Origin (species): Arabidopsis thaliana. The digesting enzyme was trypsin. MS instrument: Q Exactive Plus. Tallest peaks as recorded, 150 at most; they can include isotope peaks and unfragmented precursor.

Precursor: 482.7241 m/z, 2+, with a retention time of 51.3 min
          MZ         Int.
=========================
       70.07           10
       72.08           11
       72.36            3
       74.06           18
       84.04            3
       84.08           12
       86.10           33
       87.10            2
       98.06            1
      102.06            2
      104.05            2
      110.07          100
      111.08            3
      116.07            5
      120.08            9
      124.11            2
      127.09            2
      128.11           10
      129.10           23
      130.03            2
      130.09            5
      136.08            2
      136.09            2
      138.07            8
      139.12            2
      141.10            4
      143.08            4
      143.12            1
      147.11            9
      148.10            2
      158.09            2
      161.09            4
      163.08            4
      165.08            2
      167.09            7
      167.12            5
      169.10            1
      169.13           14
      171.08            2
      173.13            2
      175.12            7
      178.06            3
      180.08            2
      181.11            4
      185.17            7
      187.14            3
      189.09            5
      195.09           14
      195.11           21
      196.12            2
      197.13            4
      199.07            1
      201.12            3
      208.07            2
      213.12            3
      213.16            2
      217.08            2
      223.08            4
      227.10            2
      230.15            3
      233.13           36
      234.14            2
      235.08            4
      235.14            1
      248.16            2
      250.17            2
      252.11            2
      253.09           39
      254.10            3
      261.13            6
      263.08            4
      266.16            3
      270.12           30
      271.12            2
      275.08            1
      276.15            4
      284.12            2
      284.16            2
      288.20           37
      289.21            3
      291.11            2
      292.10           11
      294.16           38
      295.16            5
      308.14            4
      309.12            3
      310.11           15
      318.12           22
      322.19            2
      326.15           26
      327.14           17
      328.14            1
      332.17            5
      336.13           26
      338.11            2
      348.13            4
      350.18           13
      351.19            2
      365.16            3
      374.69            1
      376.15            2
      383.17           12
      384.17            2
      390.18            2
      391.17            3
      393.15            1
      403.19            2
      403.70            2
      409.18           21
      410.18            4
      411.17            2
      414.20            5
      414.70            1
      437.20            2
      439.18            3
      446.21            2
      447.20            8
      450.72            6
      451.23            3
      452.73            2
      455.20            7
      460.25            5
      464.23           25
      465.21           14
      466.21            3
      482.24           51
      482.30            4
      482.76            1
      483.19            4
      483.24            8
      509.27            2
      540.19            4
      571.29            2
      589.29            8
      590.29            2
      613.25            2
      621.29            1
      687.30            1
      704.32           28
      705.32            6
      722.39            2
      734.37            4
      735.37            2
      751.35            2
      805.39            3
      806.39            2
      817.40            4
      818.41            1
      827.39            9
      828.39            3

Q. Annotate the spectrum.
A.
84.04 → imm(E-H2O)
86.10 → imm(L/I)
87.10 → imm(L/I) M+1
102.06 → imm(E)
104.05 → imm(M)
158.09 → y1-NH3
175.12 → y1
197.13 → b2-CH4SO
233.13 → a2
234.14 → a2 M+1
261.13 → b2
288.20 → y2
289.21 → y2 M+1
376.15 → b3
450.72 → p-CH4SO++
451.23 → p-CH4SO++ M+1
460.25 → y4
571.29 → y5-H2O
589.29 → y5
590.29 → y5 M+1
613.25 → b6-CH4SO
687.30 → y6-NH3
704.32 → y6
705.32 → y6 M+1
817.40 → y7
818.41 → y7 M+1

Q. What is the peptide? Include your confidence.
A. M(ox)IDEGDLR (very strong)

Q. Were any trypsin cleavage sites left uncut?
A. No, none.

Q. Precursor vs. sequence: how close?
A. The mass error is +0.5 ppm, as the calculated m/z is 482.7238.

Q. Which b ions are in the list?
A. b2 and b3.